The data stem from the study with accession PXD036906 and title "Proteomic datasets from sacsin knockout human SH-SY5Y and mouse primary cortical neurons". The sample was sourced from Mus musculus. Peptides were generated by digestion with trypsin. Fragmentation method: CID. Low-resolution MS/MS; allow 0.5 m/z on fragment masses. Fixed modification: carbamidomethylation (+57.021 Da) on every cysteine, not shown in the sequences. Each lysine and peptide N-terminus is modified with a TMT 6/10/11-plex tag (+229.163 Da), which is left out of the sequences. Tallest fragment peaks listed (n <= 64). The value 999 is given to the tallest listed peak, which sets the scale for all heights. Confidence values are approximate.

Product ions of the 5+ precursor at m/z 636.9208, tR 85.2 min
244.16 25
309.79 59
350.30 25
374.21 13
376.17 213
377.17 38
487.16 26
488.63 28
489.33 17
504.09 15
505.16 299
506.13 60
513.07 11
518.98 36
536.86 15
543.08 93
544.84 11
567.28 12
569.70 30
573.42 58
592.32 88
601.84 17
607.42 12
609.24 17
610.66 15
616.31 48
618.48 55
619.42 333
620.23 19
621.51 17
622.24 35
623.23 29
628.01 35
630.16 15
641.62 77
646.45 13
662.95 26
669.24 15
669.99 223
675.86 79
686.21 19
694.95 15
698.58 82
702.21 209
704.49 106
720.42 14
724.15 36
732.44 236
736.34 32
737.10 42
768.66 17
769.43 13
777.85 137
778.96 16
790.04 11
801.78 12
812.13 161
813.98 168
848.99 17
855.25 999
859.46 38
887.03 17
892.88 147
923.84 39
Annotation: 376.17 is y1, 505.16 is y2, 309.79 is y3^2, 704.49 is y9^2, 777.85 is y10^2, 569.70 is b7^2, 732.44 is b10^2, 813.98 is b11^2, 698.58 is b14^3, 812.13 is b17^3, 855.25 is b18^3, 892.88 is b19^3, 377.17 is y1 13C, 506.13 is y2 13C
Proposed peptide: EHPWEVMPDLYFYRDPEEIEK [confident, 99%]
Mods: only the fixed ones
Theoretical neutral mass: 3179.5680 Da
Explained intensity: 57%
Taxon: Mus musculus
Stretches of unproven order: E1-M7, P8-L10, Y13-R14, D15-E17